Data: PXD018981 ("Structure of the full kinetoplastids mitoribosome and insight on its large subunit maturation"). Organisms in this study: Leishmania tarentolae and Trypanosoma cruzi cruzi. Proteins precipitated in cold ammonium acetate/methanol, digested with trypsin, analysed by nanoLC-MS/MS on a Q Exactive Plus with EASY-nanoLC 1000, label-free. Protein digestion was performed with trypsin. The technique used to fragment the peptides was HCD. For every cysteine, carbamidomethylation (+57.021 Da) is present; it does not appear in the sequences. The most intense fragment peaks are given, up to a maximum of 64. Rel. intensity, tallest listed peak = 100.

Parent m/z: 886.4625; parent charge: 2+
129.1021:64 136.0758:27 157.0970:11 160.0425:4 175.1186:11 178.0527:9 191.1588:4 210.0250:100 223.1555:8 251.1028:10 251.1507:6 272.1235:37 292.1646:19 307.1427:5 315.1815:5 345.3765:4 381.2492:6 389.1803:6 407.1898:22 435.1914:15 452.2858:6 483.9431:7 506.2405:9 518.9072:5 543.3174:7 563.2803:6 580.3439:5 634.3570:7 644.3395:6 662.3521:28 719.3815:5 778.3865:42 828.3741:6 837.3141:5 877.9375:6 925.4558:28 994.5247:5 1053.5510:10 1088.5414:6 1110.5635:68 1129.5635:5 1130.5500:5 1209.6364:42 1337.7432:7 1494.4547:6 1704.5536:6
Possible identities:
1) GVDYKVGKFPFSANSR [99%]
PTMs: none | Precursor error: +2.9 ppm | Matched intensity: 66% | Cleavages seen: 9 of 15 | Measured neutral mass: 1770.910 Da | Stretches of unproven order: G1-V2, P10-S15
Ion assignments: 129.1021 (a2) | 136.0758 (imm(Y)) | 157.0970 (b2) | 175.1186 (y1) | 272.1235 (b3) | 292.1646 (int YK) | 407.1898 (a4) | 435.1914 (b4) | 563.2803 (b5) | 634.3570 (a6) | 644.3395 (b6-H2O) | 662.3521 (b6) | 719.3815 (b7) | 778.3865 (y7) | 877.9375 (precursor-NH3++) | 925.4558 (y8) | 994.5247 (b9) | 1053.5510 (y9) | 1110.5635 (y10) | 1209.6364 (y11) | 1337.7432 (y12)